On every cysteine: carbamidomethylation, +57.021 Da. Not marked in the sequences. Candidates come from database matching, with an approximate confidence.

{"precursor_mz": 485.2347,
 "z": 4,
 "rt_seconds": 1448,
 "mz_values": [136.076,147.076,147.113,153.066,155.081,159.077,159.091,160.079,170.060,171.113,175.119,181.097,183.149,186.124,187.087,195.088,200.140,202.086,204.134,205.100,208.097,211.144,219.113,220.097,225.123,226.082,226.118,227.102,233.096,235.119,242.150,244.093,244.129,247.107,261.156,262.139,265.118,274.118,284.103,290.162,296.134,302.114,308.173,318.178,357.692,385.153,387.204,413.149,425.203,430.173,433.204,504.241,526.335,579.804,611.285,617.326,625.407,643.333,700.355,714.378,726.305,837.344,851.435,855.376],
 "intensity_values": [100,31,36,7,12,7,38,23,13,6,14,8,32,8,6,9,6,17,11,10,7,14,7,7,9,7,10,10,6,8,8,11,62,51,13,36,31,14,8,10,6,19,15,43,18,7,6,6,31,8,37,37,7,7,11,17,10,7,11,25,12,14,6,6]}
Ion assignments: 147.113 [y1 +K], 204.134 [y2 +G], 261.156 [y3 +G], 318.178 [y4 +G], 433.204 [y5 +N[Deamidated]], 504.241 [y6 +A], 617.326 [y7 +L], 714.378 [y8 +P], 357.692 [y8++], 851.435 [y9 +H], 579.804 [y12++ +HGI], 186.124 [y2-H2O], 244.129 [y3-NH3], 265.118 [a2], 155.081 [int(GP)], 159.077 [int(TG)], 171.113 [int(GI)], 183.149 [int(PL-CO)], 195.088 [int(HG)], 205.100 [int(MT-CO)], 211.144 [int(PL)], 233.096 [int(MT)], 235.119 [int(HP)], 244.093 [int(AN[Deamidated]G)], 296.134 [int(THG)], 308.173 [int(HGI)], 643.333 [int(PTHGIH)], 136.076 [imm Y]
Best hit: EYMTGPTHGIHPLAN[Deamidated]GGGK
Reliability: near certain, 99%
PTMs: deamidation on N15 | Elemental formula: C84H128N24O27S | Precursor error: -0.2 ppm | Bond coverage: 10 of 18 | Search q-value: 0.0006 | Order not shown by the fragments: E1-T7, H8-I10

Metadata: Digestion was done with trypsin. MS/MS fragmentation: HCD.